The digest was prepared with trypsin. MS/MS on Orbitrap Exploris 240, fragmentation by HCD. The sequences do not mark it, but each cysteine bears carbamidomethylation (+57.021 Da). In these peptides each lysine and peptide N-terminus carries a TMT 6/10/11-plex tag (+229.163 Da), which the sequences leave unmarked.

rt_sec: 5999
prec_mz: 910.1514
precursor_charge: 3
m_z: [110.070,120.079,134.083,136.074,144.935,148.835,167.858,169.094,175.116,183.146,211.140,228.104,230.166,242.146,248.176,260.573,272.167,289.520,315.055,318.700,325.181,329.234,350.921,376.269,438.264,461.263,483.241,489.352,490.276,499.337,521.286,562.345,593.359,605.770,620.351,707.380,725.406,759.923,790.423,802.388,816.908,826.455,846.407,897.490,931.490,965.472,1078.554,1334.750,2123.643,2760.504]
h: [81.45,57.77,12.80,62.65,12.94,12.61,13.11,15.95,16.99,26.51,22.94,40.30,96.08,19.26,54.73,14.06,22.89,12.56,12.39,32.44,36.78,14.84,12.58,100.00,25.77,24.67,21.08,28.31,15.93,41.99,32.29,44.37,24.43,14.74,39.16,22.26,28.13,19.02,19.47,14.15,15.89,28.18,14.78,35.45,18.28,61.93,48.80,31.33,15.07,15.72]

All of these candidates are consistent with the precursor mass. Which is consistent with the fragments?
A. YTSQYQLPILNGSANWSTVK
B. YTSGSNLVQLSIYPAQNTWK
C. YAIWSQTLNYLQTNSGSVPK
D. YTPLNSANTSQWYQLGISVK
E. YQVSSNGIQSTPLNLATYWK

Select E (YQVSSNGIQSTPLNLATYWK).

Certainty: secure
Assignments: 376.269 is y1, 230.166 is intact tag, 136.074 is imm Y, 965.472 is b7, 1078.554 is b8, 562.345 is y2, 620.351 is b3, 325.181 is internal PLN, 897.490 is y5, 521.286 is b2, 1334.750 is y9, 826.455 is y4, 725.406 is y3, 438.264 is internal PLNL, 707.380 is b4